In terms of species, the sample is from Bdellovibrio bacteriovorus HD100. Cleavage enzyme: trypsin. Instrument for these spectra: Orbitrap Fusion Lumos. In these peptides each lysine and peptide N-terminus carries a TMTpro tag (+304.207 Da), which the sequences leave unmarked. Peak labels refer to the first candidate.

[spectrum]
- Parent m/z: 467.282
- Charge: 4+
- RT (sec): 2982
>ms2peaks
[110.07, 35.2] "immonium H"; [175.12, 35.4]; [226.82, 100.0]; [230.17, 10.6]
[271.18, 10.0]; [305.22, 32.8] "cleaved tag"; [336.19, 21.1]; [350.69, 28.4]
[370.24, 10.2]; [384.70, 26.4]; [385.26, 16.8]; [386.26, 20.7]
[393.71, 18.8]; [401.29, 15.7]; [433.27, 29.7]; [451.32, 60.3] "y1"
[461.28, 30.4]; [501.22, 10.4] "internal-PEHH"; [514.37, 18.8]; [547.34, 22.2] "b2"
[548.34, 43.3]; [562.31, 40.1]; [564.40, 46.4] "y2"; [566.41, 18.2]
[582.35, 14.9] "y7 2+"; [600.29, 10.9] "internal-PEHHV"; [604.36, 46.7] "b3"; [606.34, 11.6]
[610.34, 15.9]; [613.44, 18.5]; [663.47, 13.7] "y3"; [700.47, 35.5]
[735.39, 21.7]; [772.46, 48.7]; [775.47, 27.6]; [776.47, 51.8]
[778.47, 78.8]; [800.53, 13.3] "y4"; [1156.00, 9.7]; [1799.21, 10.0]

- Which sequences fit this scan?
  ELGVPEHHVIK
ID confidence: high, 99%
Close rivals: none in contention